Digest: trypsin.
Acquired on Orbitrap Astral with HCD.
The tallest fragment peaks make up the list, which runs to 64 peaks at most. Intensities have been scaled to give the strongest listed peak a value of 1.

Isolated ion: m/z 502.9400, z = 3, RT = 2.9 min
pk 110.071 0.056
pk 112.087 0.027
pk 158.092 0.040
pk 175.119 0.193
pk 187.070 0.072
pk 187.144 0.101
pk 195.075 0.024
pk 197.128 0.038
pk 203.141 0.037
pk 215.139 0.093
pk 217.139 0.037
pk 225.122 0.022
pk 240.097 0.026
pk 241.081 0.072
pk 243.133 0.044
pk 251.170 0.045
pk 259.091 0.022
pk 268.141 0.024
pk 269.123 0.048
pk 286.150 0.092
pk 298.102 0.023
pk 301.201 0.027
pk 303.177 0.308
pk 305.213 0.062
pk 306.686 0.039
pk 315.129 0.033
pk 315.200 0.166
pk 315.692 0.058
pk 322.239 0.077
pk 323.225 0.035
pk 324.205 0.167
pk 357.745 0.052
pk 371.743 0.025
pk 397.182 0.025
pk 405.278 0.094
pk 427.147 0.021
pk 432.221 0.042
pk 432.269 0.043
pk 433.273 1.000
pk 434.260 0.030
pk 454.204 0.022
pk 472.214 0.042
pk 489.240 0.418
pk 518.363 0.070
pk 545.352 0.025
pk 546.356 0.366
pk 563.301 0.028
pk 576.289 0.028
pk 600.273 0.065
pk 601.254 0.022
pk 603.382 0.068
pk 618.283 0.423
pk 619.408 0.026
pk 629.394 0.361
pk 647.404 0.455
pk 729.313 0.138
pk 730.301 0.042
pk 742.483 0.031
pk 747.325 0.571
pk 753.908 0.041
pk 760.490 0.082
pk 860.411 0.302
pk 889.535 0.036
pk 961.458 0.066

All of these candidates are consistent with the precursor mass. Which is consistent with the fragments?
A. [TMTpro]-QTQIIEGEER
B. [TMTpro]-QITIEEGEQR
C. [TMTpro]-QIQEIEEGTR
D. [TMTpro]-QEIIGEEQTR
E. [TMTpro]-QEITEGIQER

Candidate B.

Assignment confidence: 99%
Matched peaks:
- y(1), 175.119
- y(2), 303.177
- y(3), 432.221
- y(4), 489.240
- y(5), 618.283
- y(6), 747.325
- y(7), 860.411
- y(8), 961.458
- b(1), 433.273
- b(2), 546.356
- b(3), 647.404
- b(4), 760.490
- b(5), 889.535
- y(1)-17, 158.092
- y(2)-17, 286.150
- y(4)-17, 472.214
- y(5)-18, 600.273
- y(5)-17, 601.254
- y(6)-18, 729.313
- y(6)-17, 730.301
- b(3)-18, 629.394
- b(4)-18, 742.483
- a(1), 405.278
- a(2), 518.363
- a(3), 619.408
- p^2+, 753.908
- int. EG, 187.070
- int. IT-28, 187.144
- int. IT-18, 197.128
- int. IT, 215.139
- int. IE-18, 225.122
- int. EE-18, 241.081
- int. IE, 243.133
- int. EE, 259.091
- int. GEQ, 315.129
- R-17 immonium, 112.087
- cleaved tag, 305.213